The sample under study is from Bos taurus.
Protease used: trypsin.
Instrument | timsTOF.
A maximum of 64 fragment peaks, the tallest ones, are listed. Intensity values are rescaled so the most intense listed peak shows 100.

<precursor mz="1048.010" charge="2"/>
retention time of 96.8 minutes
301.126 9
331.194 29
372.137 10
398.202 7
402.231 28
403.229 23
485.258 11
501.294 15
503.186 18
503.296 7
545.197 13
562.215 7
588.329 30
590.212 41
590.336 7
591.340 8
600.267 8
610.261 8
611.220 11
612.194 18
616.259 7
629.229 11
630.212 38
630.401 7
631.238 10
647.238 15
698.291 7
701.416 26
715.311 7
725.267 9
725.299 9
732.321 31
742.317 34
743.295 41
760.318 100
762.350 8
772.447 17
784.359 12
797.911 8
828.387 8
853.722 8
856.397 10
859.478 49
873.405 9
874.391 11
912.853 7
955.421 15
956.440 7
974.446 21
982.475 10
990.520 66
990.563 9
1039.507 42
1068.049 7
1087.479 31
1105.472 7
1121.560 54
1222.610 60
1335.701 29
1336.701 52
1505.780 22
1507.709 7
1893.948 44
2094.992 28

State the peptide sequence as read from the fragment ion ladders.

Neutral mass 2094.005 Da (precursor m/z 1048.010, 2+).

The y ions, taken from the C-terminus, build up from water plus a proton (19.018):
y 331.194: +312.176 = a gap of unknown composition
y 402.231: +71.037 = A
y 501.294: +99.063 = V
y 588.329: +87.035 = S
y 701.416: +113.087 = L/I
y 772.447: +71.031 = A
y 859.478: +87.031 = S
y 990.520: +131.042 = M
y 1121.560: +131.040 = M
y 1222.610: +101.050 = T
y 1335.701: +113.091 = L/I
Taking the last y ion from MH+ leaves 759.31 = a gap of unknown composition

b series (read from the N-terminus; start 1.007, a proton):
b 503.186: +502.179 = a gap of unknown composition
b 590.212: +87.026 = S
b 647.238: +57.026 = G
b 760.318: +113.080 = L/I
b 873.405: +113.087 = L/I
b 974.446: +101.041 = T
b 1105.472: +131.026 = M

So far the sequence reads <gap 502.179>SGLLTMMSALSVA<gap 312.176>, with masses in place of the unread parts. L = Leu or Ile.

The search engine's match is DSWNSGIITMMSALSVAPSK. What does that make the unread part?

- DSWN: calculated 502.181, observed 502.179
- PSK: calculated 312.180, observed 312.176
The peptide's calculated mass is 2094.013 Da.

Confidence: 99%
Peaks accounted for:
  331.194 y3+
  402.231 y4+
  501.294 y5+
  588.329 y6+
  701.416 y7+
  772.447 y8+
  859.478 y9+
  990.520 y10+
  1121.560 y11+
  1222.610 y12+
  1335.701 y13+
  1505.780 y15+
  503.186 b4+
  590.212 b5+
  647.238 b6+
  760.318 b7+
  873.405 b8+
  974.446 b9+
  1105.472 b10+
  629.229 b6-H2O+
  630.212 b6-NH3+
  742.317 b7-H2O+
  743.295 b7-NH3+
  956.440 b9-H2O+
  1087.479 b10-H2O+
  732.321 a7+
  1039.507 precursor-NH3++
  2094.992 precursor+
  301.126 internal WN